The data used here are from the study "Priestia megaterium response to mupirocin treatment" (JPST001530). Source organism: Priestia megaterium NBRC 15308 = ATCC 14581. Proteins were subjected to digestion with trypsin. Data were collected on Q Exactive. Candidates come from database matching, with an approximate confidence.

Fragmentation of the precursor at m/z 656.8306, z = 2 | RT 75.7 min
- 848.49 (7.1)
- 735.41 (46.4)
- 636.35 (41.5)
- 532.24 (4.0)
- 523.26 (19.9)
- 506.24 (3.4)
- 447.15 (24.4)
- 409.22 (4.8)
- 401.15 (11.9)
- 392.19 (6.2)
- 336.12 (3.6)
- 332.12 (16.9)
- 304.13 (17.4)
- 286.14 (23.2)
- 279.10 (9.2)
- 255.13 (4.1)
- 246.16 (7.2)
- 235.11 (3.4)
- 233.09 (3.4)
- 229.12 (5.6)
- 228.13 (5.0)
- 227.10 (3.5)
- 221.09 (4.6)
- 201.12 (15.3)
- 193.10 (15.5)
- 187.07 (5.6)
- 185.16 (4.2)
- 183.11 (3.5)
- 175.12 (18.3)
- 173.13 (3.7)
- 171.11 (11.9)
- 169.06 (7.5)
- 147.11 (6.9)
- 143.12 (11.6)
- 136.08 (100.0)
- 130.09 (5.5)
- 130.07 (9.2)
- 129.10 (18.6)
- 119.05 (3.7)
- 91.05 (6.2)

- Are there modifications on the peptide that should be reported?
  No, there is none to report.

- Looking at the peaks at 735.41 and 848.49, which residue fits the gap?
  Peak-to-peak difference 113.08; matches leucine or isoleucine (L/I), residue mass 113.08.

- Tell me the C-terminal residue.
  R, that is, arginine.

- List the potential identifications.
  EGYDIVLNYAR
Conf.: 99%

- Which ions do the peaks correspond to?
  [(136.08, "imm Y"), (169.06, "b2-18"), (175.12, "y1"), (187.07, "b2"), (193.10, "int(GY-28)"), (201.12, "int(DI-28)"), (221.09, "int(GY)"), (228.13, "int(LN)"), (229.12, "int(DI)"), (235.11, "int(YA)"), (246.16, "y2"), (279.10, "int(YD)"), (332.12, "b3-18"), (336.12, "int(GYD)"), (392.19, "y3-17"), (409.22, "y3"), (447.15, "b4-18"), (506.24, "y4-17"), (523.26, "y4"), (636.35, "y5"), (735.41, "y6"), (848.49, "y7")]

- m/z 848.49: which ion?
  The peak at m/z 848.49 is y7: the last 7 residues (IVLNYAR), charge 1+.

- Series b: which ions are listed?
  b2.